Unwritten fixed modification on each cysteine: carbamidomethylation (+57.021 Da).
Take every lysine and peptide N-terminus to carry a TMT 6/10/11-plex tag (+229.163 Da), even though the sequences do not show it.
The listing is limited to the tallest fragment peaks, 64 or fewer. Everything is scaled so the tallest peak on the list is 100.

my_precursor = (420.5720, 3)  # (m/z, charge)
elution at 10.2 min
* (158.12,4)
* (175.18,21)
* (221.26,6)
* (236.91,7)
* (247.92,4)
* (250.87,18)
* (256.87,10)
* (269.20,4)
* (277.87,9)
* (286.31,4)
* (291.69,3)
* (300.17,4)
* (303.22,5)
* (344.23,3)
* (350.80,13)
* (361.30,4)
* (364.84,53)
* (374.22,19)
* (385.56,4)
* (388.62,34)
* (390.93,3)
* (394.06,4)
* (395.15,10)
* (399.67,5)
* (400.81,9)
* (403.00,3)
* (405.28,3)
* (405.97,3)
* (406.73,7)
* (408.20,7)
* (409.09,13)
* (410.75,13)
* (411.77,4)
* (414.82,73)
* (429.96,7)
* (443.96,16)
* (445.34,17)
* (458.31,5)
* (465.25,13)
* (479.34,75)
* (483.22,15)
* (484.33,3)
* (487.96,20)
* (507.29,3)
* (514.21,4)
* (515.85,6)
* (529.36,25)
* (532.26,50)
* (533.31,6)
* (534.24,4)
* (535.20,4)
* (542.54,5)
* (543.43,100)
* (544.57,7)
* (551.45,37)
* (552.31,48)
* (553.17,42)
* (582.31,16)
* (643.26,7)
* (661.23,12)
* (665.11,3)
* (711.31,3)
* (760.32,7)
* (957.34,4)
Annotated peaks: 158.12 y1-NH3+, 175.18 y1+, 250.87 b2++, 303.22 y2+, 344.23 b1+, 364.84 b4++, 374.22 y3+, 408.20 b5++, 414.82 parent-H2O+++, 443.96 b6++, 445.34 y4+, 479.34 b7++, 483.22 b2-NH3+, 484.33 b2-NH3+ isotope, 532.26 y5+, 533.31 y5+ isotope, 543.43 b8++, 582.31 b3-NH3+, 661.23 y6+, 760.32 y7+
What it could be:
* NRVESAAQR [99%]
Mods: only the fixed ones
Formula: C48[13C]4H91N18[15N]O17
Monoisotopic mass: 1258.6945 Da
Precursor mass error: -0.3 ppm
Matched intensity: 55%
Cleavages seen: 8 of 8
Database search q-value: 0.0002
Protein's organism: Mus musculus
Residues the ladder does not order: none

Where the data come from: Biological source: Mus musculus. Peptides were produced with trypsin as the protease. For these spectra the fragmentation method was CID. Expect fragment mass errors of up to 0.5 m/z.